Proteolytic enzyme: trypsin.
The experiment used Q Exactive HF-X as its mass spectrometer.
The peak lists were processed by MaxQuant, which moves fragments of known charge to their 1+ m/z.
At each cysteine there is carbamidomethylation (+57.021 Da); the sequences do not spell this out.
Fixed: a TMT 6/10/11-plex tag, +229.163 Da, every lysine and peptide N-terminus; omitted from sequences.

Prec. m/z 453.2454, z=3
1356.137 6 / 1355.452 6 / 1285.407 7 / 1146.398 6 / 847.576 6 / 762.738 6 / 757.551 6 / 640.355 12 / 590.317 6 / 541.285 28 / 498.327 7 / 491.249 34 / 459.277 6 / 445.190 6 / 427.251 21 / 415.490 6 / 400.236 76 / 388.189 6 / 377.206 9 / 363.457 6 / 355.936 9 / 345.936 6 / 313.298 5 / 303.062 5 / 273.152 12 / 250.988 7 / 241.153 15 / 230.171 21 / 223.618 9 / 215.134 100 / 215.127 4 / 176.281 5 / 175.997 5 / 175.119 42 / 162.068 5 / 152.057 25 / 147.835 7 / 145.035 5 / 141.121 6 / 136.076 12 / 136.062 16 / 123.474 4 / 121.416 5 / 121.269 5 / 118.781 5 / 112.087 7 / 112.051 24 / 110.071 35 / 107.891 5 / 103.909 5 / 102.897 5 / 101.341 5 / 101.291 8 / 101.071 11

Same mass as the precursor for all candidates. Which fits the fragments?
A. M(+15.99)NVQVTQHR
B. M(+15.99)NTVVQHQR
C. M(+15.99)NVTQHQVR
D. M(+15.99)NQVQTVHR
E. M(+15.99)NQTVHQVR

Option A. Matched b and y ions stand at 6 for A, 3 for B, 4 for C, 4 for D and 3 for E.

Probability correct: 99%
Matched peaks: 101.071: Q immonium, 110.071: H immonium, 112.087: R-17 immonium, 175.119: y1, 230.171: whole tag, 377.206: b1, 427.251: b2-64, 491.249: b2, 541.285: y4, 590.317: b3, 640.355: y5